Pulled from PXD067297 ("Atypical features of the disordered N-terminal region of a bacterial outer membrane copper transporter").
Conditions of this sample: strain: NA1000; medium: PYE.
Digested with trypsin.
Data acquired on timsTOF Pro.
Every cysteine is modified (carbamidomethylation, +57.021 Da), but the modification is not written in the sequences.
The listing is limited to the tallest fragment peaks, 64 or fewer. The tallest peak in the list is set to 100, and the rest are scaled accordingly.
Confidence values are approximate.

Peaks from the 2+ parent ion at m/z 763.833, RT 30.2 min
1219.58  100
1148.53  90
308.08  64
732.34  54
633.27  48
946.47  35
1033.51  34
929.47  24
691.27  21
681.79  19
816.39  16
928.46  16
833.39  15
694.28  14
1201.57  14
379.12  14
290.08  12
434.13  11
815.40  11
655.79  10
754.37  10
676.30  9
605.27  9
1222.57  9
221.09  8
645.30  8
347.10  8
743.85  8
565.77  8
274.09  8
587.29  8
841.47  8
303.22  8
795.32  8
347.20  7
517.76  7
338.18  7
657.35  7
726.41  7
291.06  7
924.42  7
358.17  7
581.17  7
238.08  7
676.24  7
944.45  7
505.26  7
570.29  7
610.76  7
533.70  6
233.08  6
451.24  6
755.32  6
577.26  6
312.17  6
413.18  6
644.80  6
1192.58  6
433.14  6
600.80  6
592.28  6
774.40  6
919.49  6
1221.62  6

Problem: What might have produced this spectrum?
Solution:
1) GFAHGYVTLSDACE - 0.99

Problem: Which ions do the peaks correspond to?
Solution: 290.08 -> y2-H2O | 347.10 -> int DAC | 379.12 -> y3 | 434.13 -> int SDAC | 565.77 -> b11-H2O 2+ | 633.27 -> b6 | 694.28 -> y6 | 732.34 -> b7 | 755.32 -> p-NH3 2+ | 795.32 -> y7 | 833.39 -> b8 | 928.46 -> b9-H2O | 946.47 -> b9 | 1033.51 -> b10 | 1148.53 -> b11 | 1201.57 -> b12-H2O | 1219.58 -> b12

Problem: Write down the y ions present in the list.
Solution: y3, y6 and y7.

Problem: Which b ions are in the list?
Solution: b6, b7, b8, b9, b10, b11 and b12.

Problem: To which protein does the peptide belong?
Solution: dTDP-4-dehydrorhamnose 3,5-epimerase (CCNA_03748, A0A0H3CD10), residues 116 to 129.